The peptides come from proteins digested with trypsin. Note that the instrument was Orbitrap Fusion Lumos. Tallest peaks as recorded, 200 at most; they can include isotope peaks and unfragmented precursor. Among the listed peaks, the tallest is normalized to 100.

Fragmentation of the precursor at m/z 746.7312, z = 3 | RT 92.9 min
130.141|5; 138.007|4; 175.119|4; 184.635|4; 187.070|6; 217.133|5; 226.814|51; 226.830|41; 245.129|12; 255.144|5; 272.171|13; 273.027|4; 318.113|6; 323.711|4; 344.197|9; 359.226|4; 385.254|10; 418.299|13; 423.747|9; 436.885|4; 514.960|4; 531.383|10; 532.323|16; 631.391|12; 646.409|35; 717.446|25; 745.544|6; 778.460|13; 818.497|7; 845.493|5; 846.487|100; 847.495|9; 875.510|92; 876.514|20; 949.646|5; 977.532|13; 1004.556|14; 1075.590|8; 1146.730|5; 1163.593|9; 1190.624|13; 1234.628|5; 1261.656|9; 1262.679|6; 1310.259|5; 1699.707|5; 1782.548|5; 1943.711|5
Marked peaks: 175.119 is y1+ +R | 272.171 is y2+ +P | 385.254 is y3+ +L | 532.323 is y4+ +F | 631.391 is y5+ +V | 778.460 is y6+ +F | 875.510 is y7+ +P | 1004.556 is y8+ +E | 1075.590 is y9+ +A | 1190.624 is y10+ +D | 1261.656 is y11+ +A | 418.299 is b1+ +(tmtpro)-L | 531.383 is b2+ +L | 646.409 is b3+ +D | 717.446 is b4+ +A | 846.487 is b5+ +E | 977.532 is b6+ +M | 1163.593 is b8+ +AD | 1234.628 is b9+ +A | 255.144 is y2-NH3+ | 818.497 is a5+ | 187.070 is int. DA | 217.133 is int. PF-CO | 245.129 is int. PF | 318.113 is int. MAD | 344.197 is int. PFV | 130.141 is tag reporter | 847.495 is b5+ M+1 | 876.514 is y7+ M+1
Matches:
1. (tmtpro)-LLDAEMADAEPFVFLPR: 99%
Mods: a TMTpro tag on the N-terminus
Mass error: -0.4 ppm
Matched intensity: 74%
Backbone bonds with an ion: 16 of 16
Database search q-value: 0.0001
Residues whose order the peaks leave open: none